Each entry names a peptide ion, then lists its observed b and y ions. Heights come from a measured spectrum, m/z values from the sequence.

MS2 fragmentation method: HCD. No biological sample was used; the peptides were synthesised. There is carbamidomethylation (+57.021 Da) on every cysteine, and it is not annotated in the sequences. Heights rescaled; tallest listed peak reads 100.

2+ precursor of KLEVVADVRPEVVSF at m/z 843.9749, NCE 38
166.086: 8 [y1] | 242.186: 12 [b2] | 253.118: 11 [y2]
352.187: 1 [y3] | 371.229: 14 [b3] | 470.297: 11 [b4]
505.803: 1 [b9(2+)] | 524.277: 2 [y9(2+)] | 569.366: 4 [b5]
618.851: 4 [b11(2+)] | 668.385: 3 [b12(2+)] | 677.350: 6 [y6]
717.919: 1 [b13(2+)] | 755.430: 3 [b7] | 833.452: 6 [y7]
854.498: 1 [b8] | 932.520: 100 [y8] | 1010.599: 2 [b9]
1047.547: 11 [y9] | 1118.584: 24 [y10] | 1217.652: 30 [y11]
1236.695: 4 [b11] | 1316.721: 20 [y12] | 1335.763: 1 [b12]
1434.832: 1 [b13] | 1445.763: 25 [y13] | 1558.848: 11 [y14]

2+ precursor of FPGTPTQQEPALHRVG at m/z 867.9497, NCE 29
331.209: 12 [y3] | 403.198: 38 [b4] | 468.268: 22 [y4]
601.298: 19 [b6] | 666.855: 47 [y12(2+)] | 717.378: 18 [y13(2+)]
749.442: 77 [y7] | 780.900: 15 [b14(2+)] | 794.416: 58 [y15(2+)]
878.484: 24 [y8] | 1006.543: 22 [y9] | 1235.649: 15 [y11]
1332.702: 100 [y12] | 1490.771: 22 [y14]

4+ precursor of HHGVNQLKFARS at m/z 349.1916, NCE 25
106.050: 1 [y1] | 138.066: 15 [b2(2+)] | 166.577: 5 [b3(2+)]
216.111: 2 [b4(2+)] | 240.632: 6 [y4(2+)] | 262.151: 4 [y2]
273.133: 14 [b5(2+)] | 275.125: 27 [b2] | 304.679: 5 [y5(2+)]
321.851: 1 [y8(3+)] | 332.147: 32 [b3] | 333.188: 27 [y3]
337.162: 25 [b6(2+)] | 361.221: 4 [y6(2+)] | 393.704: 1 [b7(2+)]
419.567: 1 [y11(3+)] | 425.251: 6 [y7(2+)] | 430.239: 7 [b11(3+)]
431.215: 13 [b4] | 480.257: 100 [y4] | 482.272: 66 [y8(2+)]
531.806: 5 [y9(2+)] | 545.258: 14 [b5] | 560.317: 6 [y10(2+)]
608.352: 27 [y5] | 673.316: 18 [b6] | 721.436: 14 [y6]
786.401: 3 [b7] | 849.494: 1 [y7]